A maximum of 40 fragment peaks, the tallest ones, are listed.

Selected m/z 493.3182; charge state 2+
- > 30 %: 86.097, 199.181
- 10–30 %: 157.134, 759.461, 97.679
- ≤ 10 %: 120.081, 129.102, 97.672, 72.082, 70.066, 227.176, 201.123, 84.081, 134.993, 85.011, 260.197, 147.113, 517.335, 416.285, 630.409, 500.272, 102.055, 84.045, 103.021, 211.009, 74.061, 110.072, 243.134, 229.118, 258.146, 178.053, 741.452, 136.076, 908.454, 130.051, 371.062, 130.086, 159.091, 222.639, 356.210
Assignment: LIEITGVLK, probability 0.99
Mods: none
Calculated mass: 984.6219 Da
Intensity explained: 69%
Bond coverage: 5 of 8
Order taken from the database: E3-I4, G6-V7
Peak annotations: 86.097 Imm-L/I, 199.181 a2+, 759.461 y7+, 129.102 y1-H2O+, 72.082 Imm-V, 227.176 b2+, 84.081 Imm-K-NH3, 260.197 y2+, 147.113 y1+, 517.335 y5+, 416.285 y4+, 102.055 Imm-E, 84.045 Imm-E-H2O, 74.061 Imm-T, 243.134 int IE, 258.146 int TGV, 741.452 y7-H2O+, 130.086 y1-NH3+

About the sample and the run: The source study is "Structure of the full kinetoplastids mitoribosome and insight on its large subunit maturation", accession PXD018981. Species in the dataset: Leishmania tarentolae and Trypanosoma cruzi cruzi. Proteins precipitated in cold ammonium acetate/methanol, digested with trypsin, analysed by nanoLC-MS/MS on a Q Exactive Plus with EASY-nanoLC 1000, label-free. Digestion: trypsin. Fragmentation by HCD.